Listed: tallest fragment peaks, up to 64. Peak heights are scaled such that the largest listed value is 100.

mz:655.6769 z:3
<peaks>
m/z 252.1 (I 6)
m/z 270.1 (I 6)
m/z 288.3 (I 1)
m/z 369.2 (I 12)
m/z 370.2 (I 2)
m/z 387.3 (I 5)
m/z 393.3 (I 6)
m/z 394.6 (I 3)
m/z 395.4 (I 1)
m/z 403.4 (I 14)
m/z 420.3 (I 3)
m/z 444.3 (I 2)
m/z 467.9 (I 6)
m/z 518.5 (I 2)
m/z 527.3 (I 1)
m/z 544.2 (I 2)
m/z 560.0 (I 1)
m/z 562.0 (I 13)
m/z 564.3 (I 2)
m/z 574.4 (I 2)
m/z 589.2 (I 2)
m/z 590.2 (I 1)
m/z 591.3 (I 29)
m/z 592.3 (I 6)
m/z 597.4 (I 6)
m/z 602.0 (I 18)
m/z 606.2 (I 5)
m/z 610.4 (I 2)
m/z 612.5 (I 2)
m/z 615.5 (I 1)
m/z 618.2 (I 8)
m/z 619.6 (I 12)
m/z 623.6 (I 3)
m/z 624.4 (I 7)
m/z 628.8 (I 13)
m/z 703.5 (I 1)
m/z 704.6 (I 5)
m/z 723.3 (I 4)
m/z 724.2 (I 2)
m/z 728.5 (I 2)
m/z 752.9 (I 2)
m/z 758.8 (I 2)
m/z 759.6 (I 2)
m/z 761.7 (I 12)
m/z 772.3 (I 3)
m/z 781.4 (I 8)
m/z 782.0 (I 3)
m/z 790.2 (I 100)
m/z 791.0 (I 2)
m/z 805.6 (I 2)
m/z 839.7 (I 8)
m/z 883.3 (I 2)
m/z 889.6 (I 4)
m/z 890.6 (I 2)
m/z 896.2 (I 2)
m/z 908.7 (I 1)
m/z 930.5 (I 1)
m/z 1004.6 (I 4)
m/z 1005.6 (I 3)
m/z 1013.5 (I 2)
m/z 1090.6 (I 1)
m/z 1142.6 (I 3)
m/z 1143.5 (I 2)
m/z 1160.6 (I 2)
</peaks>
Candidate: (+42.01)-ASSVGNVADSTEPTK(+304.21)R (0.99)
PTMs: acetylation on the N-terminus and an iTRAQ 8-plex tag on K15
Formula: C74[13C]7H137N24[15N]O31
Error: -1.5 ppm
Share of listed intensity explained: 56%
Cleavages seen: 10 of 15
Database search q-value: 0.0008
Observed mass: 1964.009 Da
Fragment assignments: 270.1 is b3-H2O, 369.2 is b4-H2O, 370.2 is b4-H2O isotope, 387.3 is b4, 403.4 is y4^2, 467.9 is y5^2, 562.0 is y7^2, 618.2 is y15^3, 619.6 is y8^2, 704.6 is y10^2, 761.7 is y11^2, 781.4 is y12-NH3^2 or y12-H2O^2, 790.2 is y12^2, 805.6 is y4, 839.7 is y13^2, 896.2 is b15^2, 1142.6 is b12-H2O, 1143.5 is b12-H2O isotope

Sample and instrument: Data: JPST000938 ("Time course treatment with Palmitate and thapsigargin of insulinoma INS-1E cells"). The sample is from Rattus rattus. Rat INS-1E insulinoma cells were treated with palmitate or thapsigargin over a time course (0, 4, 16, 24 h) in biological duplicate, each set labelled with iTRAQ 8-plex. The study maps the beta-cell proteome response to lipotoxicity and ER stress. Recorded for this sample: material: INS-1E insulinoma cells; strain: INS-1E. Proteins were subjected to digestion with trypsin. Spectra were acquired by CID fragmentation; the instrument was LTQ Orbitrap Velos. Expect fragment mass errors of up to 0.5 m/z.